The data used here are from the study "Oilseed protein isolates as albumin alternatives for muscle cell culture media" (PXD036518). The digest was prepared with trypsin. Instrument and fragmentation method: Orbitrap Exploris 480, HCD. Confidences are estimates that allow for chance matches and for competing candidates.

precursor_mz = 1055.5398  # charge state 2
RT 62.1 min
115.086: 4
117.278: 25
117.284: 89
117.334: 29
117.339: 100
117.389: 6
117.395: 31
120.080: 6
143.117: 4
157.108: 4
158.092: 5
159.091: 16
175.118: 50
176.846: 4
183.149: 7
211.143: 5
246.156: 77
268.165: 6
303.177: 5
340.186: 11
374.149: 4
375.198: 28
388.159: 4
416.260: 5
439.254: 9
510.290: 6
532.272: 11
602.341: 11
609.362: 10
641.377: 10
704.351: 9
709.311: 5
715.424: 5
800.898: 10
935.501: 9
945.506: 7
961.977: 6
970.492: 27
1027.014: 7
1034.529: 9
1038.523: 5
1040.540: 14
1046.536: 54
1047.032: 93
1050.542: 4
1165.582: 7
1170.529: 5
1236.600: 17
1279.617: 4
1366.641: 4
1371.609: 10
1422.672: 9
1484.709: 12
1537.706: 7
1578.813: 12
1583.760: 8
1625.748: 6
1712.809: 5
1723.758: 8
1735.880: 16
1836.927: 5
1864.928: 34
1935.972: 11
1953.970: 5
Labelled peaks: y1 +R (175.118), y2 +A (246.156), y3 +E (375.198), y6 +SLE (704.351), y11 (1279.617), y12 +S (1366.641), y14 +VI (1578.813), y17²⁺ +PLE[+21.9819] (970.492), y18²⁺ +L (1027.014), b3 +GLP (268.165), b5 +LE[+21.9819] (532.272), b9 (945.506), b11 +GY (1165.582), b16 (1735.880), b17 +E (1864.928), b18 +A (1935.972), y1-H2O (157.108), y1-NH3 (158.092), y15-NH3 (1712.809), y17-NH3²⁺ (961.977), a2 (143.117), a17 (1836.927), precursor-H2O²⁺ (1046.536), precursor-NH3²⁺ (1047.032), internal-LP-CO (183.149), internal-LP (211.143)
Candidates:
1. GLPLEVISNGYQISLEEAR with a sodium ion in place of a proton (+21.982 Da); the site is not settled, 90%
Observed mass: 2109.065 Da